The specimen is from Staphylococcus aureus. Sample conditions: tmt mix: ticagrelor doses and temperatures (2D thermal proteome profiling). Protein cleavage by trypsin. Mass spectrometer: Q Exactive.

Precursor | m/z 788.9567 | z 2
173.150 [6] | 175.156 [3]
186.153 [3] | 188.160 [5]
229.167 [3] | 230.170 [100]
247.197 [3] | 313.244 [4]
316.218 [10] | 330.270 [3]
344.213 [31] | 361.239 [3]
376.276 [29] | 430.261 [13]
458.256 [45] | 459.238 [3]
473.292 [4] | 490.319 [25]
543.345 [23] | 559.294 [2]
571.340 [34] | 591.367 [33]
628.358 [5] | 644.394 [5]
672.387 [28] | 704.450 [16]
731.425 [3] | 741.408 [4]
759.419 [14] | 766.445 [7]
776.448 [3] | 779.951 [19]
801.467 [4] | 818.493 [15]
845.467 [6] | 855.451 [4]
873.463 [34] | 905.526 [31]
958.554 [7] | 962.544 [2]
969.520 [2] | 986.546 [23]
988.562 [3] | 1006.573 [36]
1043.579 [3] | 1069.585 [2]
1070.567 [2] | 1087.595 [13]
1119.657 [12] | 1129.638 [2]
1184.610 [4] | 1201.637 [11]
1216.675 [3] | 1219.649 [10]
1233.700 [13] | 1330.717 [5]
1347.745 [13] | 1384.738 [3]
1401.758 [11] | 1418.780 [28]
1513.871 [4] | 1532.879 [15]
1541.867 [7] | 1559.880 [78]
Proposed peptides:
  [+229.1629]-NNLTSNLTNK[+229.1629] (99%)
Molecular formula: C61[13C]8H119N17[15N]2O22 | Monoisotopic mass: 1575.8986 Da | Mass error: +0.1 ppm | Backbone bonds with an ion: 9 of 9 | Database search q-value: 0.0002 | Precursor neutral mass: 1575.899 Da
Peak labels:
- tag ion, 230.170
- a1+, 316.218
- b1+, 344.213
- y1+, 376.276
- a2+, 430.261
- b2+, 458.256
- y2-NH3+, 473.292
- y2+, 490.319
- a3+, 543.345
- b3+, 571.340
- y3+, 591.367
- a4+, 644.394
- b4+, 672.387
- y4+, 704.450
- a5+, 731.425
- b5-H2O+, 741.408
- b5+, 759.419
- prec-H2O++, 779.951
- y5-NH3+, 801.467
- y5+, 818.493
- a6+, 845.467
- b6-H2O+, 855.451
- b6+, 873.463
- y6+, 905.526
- a7+, 958.554
- b7-NH3+, 969.520
- b7+, 986.546
- y7-H2O+, 988.562
- y7+, 1006.573
- b8-H2O+, 1069.585
- b8-NH3+, 1070.567
- b8+, 1087.595
- y8+, 1119.657
- b9-NH3+, 1184.610
- b9+, 1201.637
- y9-NH3+, 1216.675
- y9+, 1233.700